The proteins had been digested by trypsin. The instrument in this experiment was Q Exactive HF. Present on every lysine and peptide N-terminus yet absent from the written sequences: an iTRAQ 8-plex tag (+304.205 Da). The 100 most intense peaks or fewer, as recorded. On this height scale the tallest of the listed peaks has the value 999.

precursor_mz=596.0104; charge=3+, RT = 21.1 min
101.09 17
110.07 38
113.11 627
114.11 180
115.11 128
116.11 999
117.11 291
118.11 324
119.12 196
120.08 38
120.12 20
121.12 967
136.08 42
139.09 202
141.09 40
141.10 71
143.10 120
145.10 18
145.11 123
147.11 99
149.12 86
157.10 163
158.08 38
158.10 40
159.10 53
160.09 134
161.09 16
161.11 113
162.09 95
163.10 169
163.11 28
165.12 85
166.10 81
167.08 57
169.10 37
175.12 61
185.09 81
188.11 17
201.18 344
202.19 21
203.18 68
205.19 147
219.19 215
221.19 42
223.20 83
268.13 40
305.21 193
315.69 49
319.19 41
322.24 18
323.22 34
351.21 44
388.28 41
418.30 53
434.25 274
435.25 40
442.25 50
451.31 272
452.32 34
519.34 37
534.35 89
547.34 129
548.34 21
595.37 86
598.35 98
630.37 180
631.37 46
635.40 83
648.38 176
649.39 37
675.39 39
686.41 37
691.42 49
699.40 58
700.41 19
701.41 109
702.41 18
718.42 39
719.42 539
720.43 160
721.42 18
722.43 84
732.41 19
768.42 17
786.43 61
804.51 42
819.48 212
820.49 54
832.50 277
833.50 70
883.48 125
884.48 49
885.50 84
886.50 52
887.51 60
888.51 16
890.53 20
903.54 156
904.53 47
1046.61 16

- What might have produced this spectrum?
  1. EITALAPSTM(+15.99)K (confidence 99%)

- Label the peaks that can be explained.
  113.11: tag reporter, 114.11: tag reporter, 115.11: tag reporter, 116.11: tag reporter, 117.11: tag reporter, 118.11: tag reporter, 119.12: tag reporter, 120.12: tag reporter, 121.12: tag reporter, 305.21: cleaved tag, 434.25: b1, 435.25: b1 isotope, 442.25: y5^2, 451.31: y1, 452.32: y1 isotope, 519.34: a2, 547.34: b2, 548.34: b2 isotope, 598.35: y2, 630.37: b3-H2O, 631.37: b3-H2O isotope, 635.40: y3-CH4SO, 648.38: b3, 649.39: b3 isotope, 691.42: a4, 699.40: y3, 700.41: y3 isotope, 701.41: b4-H2O, 702.41: b4-H2O isotope, 719.42: b4, 720.43: b4 isotope, 721.42: b4 2nd isotope, 722.43: y4-CH4SO, 768.42: y4-H2O, 786.43: y4, 804.51: a5, 819.48: y5-CH4SO, 820.49: y5-CH4SO isotope, 832.50: b5, 883.48: y5, 884.48: y5 isotope, 890.53: y6-CH4SO, 903.54: b6, 904.53: b6 isotope